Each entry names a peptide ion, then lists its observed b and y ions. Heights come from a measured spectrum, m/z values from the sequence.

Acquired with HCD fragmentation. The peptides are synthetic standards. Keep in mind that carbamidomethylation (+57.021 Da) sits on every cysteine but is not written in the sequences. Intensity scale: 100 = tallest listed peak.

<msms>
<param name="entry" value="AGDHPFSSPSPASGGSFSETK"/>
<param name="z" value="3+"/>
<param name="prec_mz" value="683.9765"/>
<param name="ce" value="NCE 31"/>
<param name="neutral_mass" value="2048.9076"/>
<mz_array>129.066 147.113 244.093 248.160 377.203 381.152 448.698 464.235 478.204 492.215 534.254 540.741 576.259 611.304 625.273 626.296 698.336 712.305 713.328 755.357 799.337 812.378 896.390 899.411 970.448 983.422 1067.500 1151.512 1154.532</mz_array>
<intensity_array>3 18 4 24 3 28 4 16 7 8 64 9 4 14 16 4 9 14 5 27 54 51 3 100 43 64 42 3 7</intensity_array>
<assignment>"b2" "y1" "b3" "y2" "y3" "b4" "b9^2+" "y4" "b5" "b10^2+" "y11^2+" "b11^2+" "b12^2+" "y5" "b6" "y13^2+" "y6" "b7" "y15^2+" "y7" "b8" "y8" "b9" "y9" "y10" "b10" "y11" "b12" "y12"</assignment>
</msms>

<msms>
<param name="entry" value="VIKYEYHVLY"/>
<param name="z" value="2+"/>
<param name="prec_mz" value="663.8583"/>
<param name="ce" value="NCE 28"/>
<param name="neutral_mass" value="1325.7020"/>
<mz_array>182.081 213.160 295.165 341.255 394.234 467.245 504.318 516.779 531.293 557.782 573.321 614.324 633.361 694.356 796.424 823.398 933.483 986.462 1032.551 1114.557 1145.635 1227.641</mz_array>
<intensity_array>11 35 32 3 2 100 8 62 11 59 37 14 8 12 10 11 58 40 30 58 5 5</intensity_array>
<assignment>"y1" "b2" "y2" "b3" "y3" "b7^2+" "b4" "b8^2+" "y4" "y8^2+" "b9^2+" "y9^2+" "b5" "y5" "b6" "y6" "b7" "y7" "b8" "y8" "b9" "y9"</assignment>
</msms>

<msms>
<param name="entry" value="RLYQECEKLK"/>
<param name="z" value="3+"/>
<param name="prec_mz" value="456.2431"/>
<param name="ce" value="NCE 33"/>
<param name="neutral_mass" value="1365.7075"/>
<mz_array>147.113 260.197 270.192 281.161 339.186 388.292 433.256 517.334 549.268 561.314 610.808 677.365 690.357 806.408 850.388 979.430 1107.525</mz_array>
<intensity_array>29 21 72 3 6 19 100 21 6 54 11 37 31 18 9 14 2</intensity_array>
<assignment>"y1" "y2" "b2" "b4^2+" "y5^2+" "y3" "b3" "y4" "y8^2+" "b4" "b9^2+" "y5" "b5" "y6" "b6" "b7" "b8"</assignment>
</msms>

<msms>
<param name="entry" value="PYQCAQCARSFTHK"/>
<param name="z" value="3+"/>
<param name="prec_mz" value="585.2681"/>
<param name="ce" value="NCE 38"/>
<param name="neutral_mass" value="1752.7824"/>
<mz_array>147.113 261.123 284.172 385.219 389.182 503.748 549.213 567.777 603.296 611.758 683.311 747.340 775.421 828.872 846.458 1006.489 1134.547 1205.584 1365.615</mz_array>
<intensity_array>71 100 77 19 35 5 5 13 25 6 63 39 13 58 11 42 27 40 39</intensity_array>
<assignment>"y1" "b2" "y2" "y3" "b3" "y8^2+" "b4" "y9^2+" "y10^2+" "b10^2+" "y11^2+" "y12^2+" "y6" "y13^2+" "y7" "y8" "y9" "y10" "y11"</assignment>
</msms>

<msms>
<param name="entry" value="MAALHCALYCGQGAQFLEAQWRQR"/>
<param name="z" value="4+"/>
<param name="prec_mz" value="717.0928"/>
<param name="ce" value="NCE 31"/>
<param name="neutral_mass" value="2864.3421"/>
<mz_array>175.119 203.085 274.122 303.178 342.651 378.170 387.206 387.212 422.730 434.712 487.252 516.244 524.265 543.794 612.297 617.328 624.770 666.651 681.357 684.296 716.876 745.387 755.333 809.416 827.055 837.927 844.454 868.417 888.429 912.108 917.942 999.474 1031.480 1091.534 1171.549 1191.511 1248.532</mz_array>
<intensity_array>6 7 4 2 3 5 1 1 6 5 4 2 6 11 8 22 1 1 21 5 49 100 25 24 6 91 3 41 7 6 58 19 17 3 4 3 2</intensity_array>
<assignment>"y1" "b2" "b3" "y2" "b6^2+" "b7^2+" "b4" "y5^2+" "y6^2+" "b8^2+" "y7^2+" "b9^2+" "b5" "y8^2+" "y15^3+" "y9^2+" "b11^2+" "y16^3+" "y10^2+" "b6" "y11^2+" "y12^2+" "b7" "y13^2+" "y20^3+" "y14^2+" "y6" "b8" "y22^3+" "y23^3+" "y15^2+" "y16^2+" "b9" "y18^2+" "y19^2+" "b10" "b11"</assignment>
</msms>

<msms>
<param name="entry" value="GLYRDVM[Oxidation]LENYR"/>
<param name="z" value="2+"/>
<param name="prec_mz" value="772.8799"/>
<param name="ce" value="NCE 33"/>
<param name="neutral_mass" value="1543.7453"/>
<mz_array>171.113 175.119 338.182 426.208 452.225 490.277 581.268 605.304 606.296 694.352 704.373 841.387 851.408 1055.483 1093.535 1207.578</mz_array>
<intensity_array>14 100 13 9 80 25 22 53 20 30 17 16 20 27 26 18</intensity_array>
<assignment>"b2" "y1" "y2" "b7^2+" "y3" "b4" "y4" "b5" "y9^2+" "y5" "b6" "y6" "b7" "y8" "b9" "b10"</assignment>
</msms>

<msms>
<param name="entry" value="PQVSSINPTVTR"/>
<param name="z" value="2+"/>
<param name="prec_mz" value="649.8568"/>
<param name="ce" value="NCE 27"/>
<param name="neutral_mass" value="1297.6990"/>
<mz_array>175.119 226.119 276.167 325.187 375.235 412.219 476.283 499.251 537.301 573.336 601.330 612.335 687.378 726.378 800.462 887.495 974.527 1023.547 1073.595 1201.654</mz_array>
<intensity_array>3 100 6 36 1 11 2 4 3 30 6 4 33 6 20 31 82 1 100 8</intensity_array>
<assignment>"y1" "b2" "y2" "b3" "y3" "b4" "y4" "b5" "y10^2+" "y5" "y11^2+" "b6" "y6" "b7" "y7" "y8" "y9" "b10" "y10" "y11"</assignment>
</msms>